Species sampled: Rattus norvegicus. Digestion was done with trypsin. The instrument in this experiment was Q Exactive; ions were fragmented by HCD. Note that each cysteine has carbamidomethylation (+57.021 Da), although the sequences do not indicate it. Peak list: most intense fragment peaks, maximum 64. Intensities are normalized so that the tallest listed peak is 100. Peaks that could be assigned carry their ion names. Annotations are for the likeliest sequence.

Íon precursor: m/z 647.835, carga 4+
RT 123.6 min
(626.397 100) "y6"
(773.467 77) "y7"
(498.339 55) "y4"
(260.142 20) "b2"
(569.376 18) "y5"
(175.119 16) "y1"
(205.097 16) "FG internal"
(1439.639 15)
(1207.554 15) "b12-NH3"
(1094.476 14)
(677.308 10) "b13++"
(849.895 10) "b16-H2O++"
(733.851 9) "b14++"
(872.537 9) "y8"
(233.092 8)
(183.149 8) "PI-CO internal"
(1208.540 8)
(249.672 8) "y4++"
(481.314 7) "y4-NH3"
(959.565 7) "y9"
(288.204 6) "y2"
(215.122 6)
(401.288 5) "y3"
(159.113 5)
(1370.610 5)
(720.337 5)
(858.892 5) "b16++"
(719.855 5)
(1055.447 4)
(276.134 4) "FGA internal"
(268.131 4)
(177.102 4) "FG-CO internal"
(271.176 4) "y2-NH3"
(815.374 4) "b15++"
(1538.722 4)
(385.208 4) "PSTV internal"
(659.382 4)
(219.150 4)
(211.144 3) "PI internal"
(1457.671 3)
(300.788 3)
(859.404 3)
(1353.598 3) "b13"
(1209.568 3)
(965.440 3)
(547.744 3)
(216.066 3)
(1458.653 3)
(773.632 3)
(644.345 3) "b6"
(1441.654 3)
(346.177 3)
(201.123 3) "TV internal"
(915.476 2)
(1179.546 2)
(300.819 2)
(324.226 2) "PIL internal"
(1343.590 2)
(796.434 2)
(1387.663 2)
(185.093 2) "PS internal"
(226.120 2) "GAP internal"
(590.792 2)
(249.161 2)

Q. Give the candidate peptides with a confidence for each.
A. MKPSTVVGDHGDEIYSVFGAPILR, 0.99